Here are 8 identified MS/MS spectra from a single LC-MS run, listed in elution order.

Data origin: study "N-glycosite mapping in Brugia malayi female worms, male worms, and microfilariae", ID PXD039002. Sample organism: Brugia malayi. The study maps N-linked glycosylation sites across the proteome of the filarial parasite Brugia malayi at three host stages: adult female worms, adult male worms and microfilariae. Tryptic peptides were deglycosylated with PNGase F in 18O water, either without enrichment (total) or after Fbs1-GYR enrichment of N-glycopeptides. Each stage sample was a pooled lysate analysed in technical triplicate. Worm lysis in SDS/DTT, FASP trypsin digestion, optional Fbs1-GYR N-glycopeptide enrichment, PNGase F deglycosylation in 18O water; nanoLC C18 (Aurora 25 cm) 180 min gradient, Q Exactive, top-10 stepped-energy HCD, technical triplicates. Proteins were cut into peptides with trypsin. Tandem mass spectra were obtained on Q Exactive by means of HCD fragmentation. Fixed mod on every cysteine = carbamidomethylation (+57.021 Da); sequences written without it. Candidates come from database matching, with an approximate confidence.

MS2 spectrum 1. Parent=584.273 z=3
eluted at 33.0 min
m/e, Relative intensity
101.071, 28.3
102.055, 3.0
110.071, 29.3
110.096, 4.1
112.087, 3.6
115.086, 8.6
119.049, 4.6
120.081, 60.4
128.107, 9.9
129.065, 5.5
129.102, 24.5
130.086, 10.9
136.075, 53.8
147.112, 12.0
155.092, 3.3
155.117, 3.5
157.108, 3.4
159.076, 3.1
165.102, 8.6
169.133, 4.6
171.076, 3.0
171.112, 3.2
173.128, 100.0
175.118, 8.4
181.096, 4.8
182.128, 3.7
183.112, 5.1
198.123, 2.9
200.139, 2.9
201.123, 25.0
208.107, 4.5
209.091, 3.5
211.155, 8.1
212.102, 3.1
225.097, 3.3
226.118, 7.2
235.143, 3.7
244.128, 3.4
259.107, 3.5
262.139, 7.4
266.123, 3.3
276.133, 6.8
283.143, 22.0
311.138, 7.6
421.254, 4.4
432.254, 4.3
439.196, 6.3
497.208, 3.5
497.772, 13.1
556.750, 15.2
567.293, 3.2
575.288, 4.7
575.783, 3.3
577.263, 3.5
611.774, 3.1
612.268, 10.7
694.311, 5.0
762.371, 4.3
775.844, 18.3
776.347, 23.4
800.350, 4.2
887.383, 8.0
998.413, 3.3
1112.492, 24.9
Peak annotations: 173.128 [a2], 120.081 [F immonium], 136.075 [Y immonium], 110.071 [H immonium], 101.071 [Q immonium], 201.123 [b2], 1112.492 [y10], 129.102 [y1-H2O], 776.347 [y13²⁺ isotope], 283.143 [int(YF-CO)], 775.844 [y13²⁺], 556.750 [y10²⁺], 147.112 [y1], 130.086 [y1-NH3], 612.268 [y11-NH3²⁺], 887.383 [y8], 311.138 [int(YF)], 262.139 [y2], 226.118 [int(QP)], 276.133 [int(FQ)], 439.196 [int(YFQ)], 183.112 [b2-H2O], 694.311 [y12²⁺], 800.350 [y7], 244.128 [y2-H2O], 225.097 [int(SH)], 998.413 [y9-NH3], 266.123 [int(HQ)], 611.774 [y11-H2O²⁺], 102.055 [E immonium], 198.123 [int(QP-CO)]
Possible sequences: {"TVYFQPQSGSHQEDK": "99%"}
Formula: C76H111N21O27

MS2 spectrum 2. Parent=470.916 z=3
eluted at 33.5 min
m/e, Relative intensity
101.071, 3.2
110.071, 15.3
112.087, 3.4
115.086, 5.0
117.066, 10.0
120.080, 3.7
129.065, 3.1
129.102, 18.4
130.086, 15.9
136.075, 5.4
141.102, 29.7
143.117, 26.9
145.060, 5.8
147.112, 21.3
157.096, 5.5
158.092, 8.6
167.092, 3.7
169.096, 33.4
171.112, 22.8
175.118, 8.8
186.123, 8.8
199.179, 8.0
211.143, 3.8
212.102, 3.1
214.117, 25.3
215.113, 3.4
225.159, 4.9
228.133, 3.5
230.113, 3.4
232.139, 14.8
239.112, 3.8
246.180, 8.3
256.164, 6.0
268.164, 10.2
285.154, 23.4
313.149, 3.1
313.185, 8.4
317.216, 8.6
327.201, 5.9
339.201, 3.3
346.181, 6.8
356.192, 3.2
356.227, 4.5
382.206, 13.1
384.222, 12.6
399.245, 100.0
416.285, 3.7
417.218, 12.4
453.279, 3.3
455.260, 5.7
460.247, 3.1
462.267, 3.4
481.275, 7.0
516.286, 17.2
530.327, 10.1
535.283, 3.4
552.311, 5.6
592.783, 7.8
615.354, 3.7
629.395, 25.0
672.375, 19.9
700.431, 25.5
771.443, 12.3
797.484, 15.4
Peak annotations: 110.071 [H immonium], 232.139 [y2], 175.118 [y1], 158.092 [y1-NH3], 199.179 [a2], 592.783 [y10²⁺], 112.087 [R-NH3 immonium], 215.113 [y2-NH3], 101.071 [Q immonium], 460.247 [y4]
Possible sequences: {"ILTQQTHEIDGR": "90%"}
Formula: C59H99N19O21

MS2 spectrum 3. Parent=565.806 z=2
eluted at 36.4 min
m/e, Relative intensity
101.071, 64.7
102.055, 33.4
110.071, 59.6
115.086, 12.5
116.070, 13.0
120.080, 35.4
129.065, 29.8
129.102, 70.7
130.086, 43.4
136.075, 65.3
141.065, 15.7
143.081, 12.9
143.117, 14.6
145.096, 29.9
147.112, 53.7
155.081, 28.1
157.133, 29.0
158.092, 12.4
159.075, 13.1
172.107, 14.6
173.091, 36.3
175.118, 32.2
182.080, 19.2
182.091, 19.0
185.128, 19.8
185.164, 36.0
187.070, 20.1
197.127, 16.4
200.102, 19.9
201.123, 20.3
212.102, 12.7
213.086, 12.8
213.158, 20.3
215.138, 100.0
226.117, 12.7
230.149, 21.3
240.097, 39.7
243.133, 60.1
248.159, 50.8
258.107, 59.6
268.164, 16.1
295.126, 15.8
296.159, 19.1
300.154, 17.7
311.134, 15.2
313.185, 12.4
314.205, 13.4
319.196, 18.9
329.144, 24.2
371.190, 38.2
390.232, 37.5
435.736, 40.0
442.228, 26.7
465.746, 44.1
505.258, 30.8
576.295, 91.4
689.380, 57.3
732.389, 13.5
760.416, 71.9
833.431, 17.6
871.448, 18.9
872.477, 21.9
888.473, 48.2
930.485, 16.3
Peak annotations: 215.138 [a2], 576.295 [y6], 760.416 [y8], 129.102 [y1-H2O], 101.071 [Q immonium], 243.133 [b2], 258.107 [int(EQ)], 689.380 [y7], 147.112 [y1], 248.159 [y2], 888.473 [y9], 130.086 [y1-NH3], 435.736 [y9-H2O²⁺], 240.097 [int(EQ-H2O)], 371.190 [b3], 390.232 [y4], 173.091 [int(AT)], 102.055 [E immonium], 505.258 [y5], 145.096 [int(AT-CO)], 157.133 [int(AI-CO)], 155.081 [int(AT-H2O)], 442.228 [b4], 329.144 [int(EQA)], 230.149 [y2-H2O], 187.070 [int(AD)], 200.102 [int(QA)], 185.128 [int(AI)], 319.196 [y3], 871.448 [y9-NH3], 300.154 [int(IAD)], 311.134 [int(EQA-H2O)], 172.107 [int(QA-CO)], 159.075 [int(AD-CO)], 143.081 [int(AA)], 115.086 [int(AA-CO)], 313.185 [int(QAI)]
Possible sequences: {"LEQAIADAATK": "99%"}
Formula: C48H83N13O18

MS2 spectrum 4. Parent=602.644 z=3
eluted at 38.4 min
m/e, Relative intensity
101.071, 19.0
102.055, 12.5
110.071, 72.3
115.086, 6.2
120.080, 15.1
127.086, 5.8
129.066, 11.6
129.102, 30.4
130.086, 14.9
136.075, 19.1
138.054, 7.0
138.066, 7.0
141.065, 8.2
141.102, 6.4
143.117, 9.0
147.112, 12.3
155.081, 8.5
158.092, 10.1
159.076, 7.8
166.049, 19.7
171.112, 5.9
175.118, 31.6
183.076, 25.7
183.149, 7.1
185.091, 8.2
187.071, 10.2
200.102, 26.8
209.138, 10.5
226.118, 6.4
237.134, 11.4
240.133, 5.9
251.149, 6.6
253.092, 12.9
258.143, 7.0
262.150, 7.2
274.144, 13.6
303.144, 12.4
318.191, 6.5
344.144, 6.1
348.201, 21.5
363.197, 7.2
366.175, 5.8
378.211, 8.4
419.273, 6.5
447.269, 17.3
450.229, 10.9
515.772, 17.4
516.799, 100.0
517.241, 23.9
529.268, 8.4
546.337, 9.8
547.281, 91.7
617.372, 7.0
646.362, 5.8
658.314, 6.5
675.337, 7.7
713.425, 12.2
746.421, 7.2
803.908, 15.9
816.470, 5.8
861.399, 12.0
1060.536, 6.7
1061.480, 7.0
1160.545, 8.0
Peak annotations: 547.281 [y5], 110.071 [H immonium], 175.118 [y1], 200.102 [b2], 183.076 [b2-NH3], 348.201 [int(PLH)], 101.071 [Q immonium], 447.269 [int(PLHV)], 803.908 [y15²⁺], 274.144 [y5²⁺], 102.055 [E immonium], 861.399 [y8], 450.229 [y4], 158.092 [y1-NH3], 546.337 [int(PLHVV)], 529.268 [y5-H2O], 1160.545 [y11], 675.337 [y6], 363.197 [y3], 262.150 [y2], 617.372 [int(PLHVVA)], 1061.480 [y10], 658.314 [y6-NH3], 816.470 [b8], 646.362 [b6]
Possible sequences: {"AQPLHVVAEGEQPSTSR": "99%"}
Formula: C76H124N24O27

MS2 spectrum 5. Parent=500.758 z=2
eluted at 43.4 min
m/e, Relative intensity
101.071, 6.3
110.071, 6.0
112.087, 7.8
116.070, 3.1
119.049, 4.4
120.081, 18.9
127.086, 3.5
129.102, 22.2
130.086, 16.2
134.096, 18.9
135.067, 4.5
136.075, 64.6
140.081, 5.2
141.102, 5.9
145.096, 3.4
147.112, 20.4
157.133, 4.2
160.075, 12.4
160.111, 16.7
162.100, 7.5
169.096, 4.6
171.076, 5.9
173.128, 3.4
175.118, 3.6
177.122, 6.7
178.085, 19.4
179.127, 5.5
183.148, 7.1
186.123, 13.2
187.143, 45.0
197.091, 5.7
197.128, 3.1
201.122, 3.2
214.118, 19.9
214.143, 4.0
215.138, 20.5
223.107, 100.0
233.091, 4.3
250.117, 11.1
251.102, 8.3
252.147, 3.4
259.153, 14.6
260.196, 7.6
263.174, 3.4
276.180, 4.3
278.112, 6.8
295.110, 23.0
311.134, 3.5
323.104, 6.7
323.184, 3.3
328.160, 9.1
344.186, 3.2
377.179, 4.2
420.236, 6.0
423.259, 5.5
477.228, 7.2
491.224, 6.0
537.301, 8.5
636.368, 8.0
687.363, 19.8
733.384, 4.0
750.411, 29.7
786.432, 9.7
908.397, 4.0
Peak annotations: 223.107 [a2], 136.075 [Y immonium], 750.411 [y6], 129.102 [y1-H2O], 147.112 [y1], 130.086 [y1-NH3], 328.160 [int(NVN)], 537.301 [y4], 251.102 [b2], 636.368 [y5], 260.196 [y2], 491.224 [int(YNVN)], 423.259 [y3], 233.091 [b2-H2O], 377.179 [int(YNV)], 733.384 [y6-NH3]
Possible sequences: {"SYNVNYLK": "99%"}
Formula: C46H69N11O14

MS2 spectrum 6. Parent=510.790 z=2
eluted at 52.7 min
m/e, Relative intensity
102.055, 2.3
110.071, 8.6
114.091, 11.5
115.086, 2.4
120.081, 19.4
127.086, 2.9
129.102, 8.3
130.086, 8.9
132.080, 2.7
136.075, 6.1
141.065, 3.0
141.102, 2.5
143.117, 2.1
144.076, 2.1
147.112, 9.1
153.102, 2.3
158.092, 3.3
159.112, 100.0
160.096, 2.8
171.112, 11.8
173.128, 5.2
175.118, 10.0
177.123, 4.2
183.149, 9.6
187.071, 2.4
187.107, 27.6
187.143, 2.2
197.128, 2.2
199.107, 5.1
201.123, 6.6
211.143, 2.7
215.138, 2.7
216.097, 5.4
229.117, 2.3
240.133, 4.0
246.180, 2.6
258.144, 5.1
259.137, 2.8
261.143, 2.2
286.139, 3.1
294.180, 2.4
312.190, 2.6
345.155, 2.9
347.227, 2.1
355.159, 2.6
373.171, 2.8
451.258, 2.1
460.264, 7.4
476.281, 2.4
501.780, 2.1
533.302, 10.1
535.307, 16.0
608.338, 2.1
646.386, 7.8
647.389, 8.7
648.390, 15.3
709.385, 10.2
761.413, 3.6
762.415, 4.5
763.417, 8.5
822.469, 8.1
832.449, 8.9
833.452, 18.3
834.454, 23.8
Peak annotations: 120.081 [F immonium], 171.112 [a2], 709.385 [y6], 147.112 [y1], 130.086 [y1-NH3], 129.102 [y1-H2O], 822.469 [y7], 460.264 [y8²⁺], 199.107 [b2], 312.190 [b3], 246.180 [y2], 476.281 [y4-H2O], 294.180 [b3-H2O], 347.227 [y3], 451.258 [y8-H2O²⁺], 501.780 [prec-H2O²⁺], 608.338 [y5]
Possible sequences: {"TPLTNFTVK": "99%"}
Formula: C47H77N11O14

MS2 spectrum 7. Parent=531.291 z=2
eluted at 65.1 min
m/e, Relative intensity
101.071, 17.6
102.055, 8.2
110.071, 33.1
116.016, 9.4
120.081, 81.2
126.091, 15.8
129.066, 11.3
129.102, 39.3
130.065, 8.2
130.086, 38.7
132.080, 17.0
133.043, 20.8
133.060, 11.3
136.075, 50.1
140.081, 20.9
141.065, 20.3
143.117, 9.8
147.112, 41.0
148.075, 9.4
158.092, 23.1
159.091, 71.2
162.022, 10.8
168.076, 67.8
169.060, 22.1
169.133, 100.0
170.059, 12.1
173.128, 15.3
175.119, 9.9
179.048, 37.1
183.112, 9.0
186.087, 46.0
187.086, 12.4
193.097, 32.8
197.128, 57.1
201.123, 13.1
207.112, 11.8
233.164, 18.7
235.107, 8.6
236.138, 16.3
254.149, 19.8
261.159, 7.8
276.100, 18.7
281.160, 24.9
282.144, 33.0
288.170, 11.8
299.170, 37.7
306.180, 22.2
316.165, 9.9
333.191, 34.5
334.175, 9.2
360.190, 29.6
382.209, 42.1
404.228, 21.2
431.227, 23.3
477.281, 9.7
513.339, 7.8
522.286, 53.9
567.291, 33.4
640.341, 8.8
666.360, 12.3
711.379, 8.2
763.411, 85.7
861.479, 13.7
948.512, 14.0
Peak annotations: 169.133 [int(PV-CO)], 763.411 [y6], 159.091 [W immonium], 168.076 [b2-H2O], 197.128 [int(PV)], 522.286 [prec-H2O²⁺], 136.075 [Y immonium], 186.087 [b2], 382.209 [y6²⁺], 147.112 [y1], 129.102 [y1-H2O], 130.086 [y1-NH3], 299.170 [b3], 333.191 [y2], 567.291 [y4], 282.144 [b3-NH3], 360.190 [int(PVY)], 281.160 [b3-H2O], 431.227 [int(PVYA)], 158.092 [a2], 169.060 [b2-NH3], 404.228 [y3], 101.071 [a1], 666.360 [y5], 207.112 [int(YA-CO)], 316.165 [y2-NH3], 477.281 [b5-H2O], 334.175 [int(VYA)], 640.341 [b6-H2O], 235.107 [int(YA)], 711.379 [b7-H2O]
Possible sequences: {"QGIPVYAWK": "99%"}
Formula: C52H76N12O12

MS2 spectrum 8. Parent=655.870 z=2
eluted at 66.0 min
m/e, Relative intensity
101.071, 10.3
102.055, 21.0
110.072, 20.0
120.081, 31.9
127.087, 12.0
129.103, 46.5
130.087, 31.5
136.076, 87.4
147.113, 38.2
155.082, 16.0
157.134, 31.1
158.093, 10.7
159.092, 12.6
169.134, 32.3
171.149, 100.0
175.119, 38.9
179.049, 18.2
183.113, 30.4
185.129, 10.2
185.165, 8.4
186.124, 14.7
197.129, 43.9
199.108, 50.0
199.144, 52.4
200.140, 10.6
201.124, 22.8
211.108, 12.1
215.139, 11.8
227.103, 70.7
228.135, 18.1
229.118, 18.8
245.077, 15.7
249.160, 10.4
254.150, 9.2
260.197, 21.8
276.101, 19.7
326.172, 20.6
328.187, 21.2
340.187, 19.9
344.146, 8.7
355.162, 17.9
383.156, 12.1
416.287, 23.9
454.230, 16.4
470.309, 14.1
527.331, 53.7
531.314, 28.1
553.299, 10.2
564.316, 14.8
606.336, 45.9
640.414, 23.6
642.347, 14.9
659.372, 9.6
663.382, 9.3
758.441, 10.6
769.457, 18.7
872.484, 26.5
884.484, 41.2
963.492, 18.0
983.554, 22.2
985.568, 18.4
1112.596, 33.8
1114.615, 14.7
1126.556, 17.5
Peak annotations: 171.149 [a2], 527.331 [y5], 199.144 [b2], 606.336 [y11²⁺], 884.484 [y8], 175.119 [y1], 1112.596 [y10], 640.414 [y6], 983.554 [y9], 328.187 [b3], 102.055 [E immonium], 769.457 [y7], 470.309 [y4], 158.093 [y1-NH3], 254.150 [int(GPV)], 344.146 [int(EVD)]
Possible sequences: {"VVEVDEIGPVVR": "99%"}
Formula: C58H99N15O19